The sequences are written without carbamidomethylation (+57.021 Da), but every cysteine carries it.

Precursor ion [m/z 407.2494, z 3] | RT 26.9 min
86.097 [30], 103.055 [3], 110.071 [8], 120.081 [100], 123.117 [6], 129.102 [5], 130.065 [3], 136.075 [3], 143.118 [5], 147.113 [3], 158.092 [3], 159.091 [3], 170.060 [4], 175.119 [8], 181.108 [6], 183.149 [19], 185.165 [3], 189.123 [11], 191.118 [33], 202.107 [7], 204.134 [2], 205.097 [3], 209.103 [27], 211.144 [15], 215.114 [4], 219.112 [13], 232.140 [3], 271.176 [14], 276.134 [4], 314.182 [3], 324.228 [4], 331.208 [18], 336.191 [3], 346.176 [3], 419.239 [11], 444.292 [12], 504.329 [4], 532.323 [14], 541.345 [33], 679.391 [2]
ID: HAPILFPIVGR (prob. 0.99)
Modified residues: none
Molecular formula: C59H94N16O12
Calculated monoisotopic mass: 1218.7237 Da
Matched intensity: 74%
Measured neutral mass: 1218.726 Da
Marked peaks:
86.097 imm(L/I)
110.071 imm(H)
120.081 imm(F)
158.092 y1-17
175.119 y1
181.108 a2
183.149 int PI-28
209.103 b2
211.144 int PI
215.114 y2-17
232.140 y2
271.176 y5^2+
314.182 y3-17
324.228 int PIL
331.208 y3
419.239 b4
444.292 y4
504.329 a5
532.323 b5
541.345 y5
679.391 b6

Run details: Proteins were cut into peptides with trypsin. Spectra from Q Exactive, fragmentation method HCD.